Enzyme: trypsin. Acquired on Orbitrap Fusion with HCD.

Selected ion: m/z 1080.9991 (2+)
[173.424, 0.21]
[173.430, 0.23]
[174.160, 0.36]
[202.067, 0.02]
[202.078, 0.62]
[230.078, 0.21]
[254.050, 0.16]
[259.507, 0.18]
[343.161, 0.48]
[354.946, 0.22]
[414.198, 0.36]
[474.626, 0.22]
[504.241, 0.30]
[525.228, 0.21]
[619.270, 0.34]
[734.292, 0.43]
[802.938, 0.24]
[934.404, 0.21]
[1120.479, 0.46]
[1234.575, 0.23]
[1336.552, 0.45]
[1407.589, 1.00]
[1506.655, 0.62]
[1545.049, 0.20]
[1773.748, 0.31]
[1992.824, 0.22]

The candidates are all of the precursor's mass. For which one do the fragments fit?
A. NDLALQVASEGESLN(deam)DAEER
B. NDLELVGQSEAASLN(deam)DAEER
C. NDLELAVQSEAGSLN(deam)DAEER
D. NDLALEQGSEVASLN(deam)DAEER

A - NDLALQVASEGESLN(deam)DAEER. Number of matched b and y ions: 11 for A, 6 for B, 6 for C and 7 for D.

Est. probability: 99%
Fragment matches: y13 = 1407.59 | y14 = 1506.66 | b3 = 343.16 | y10 = 1120.48 | y12 = 1336.55 | y6 = 734.29 | b4 = 414.20 | y5 = 619.27 | y4 = 504.24 | y8 = 934.40 | b2 = 230.08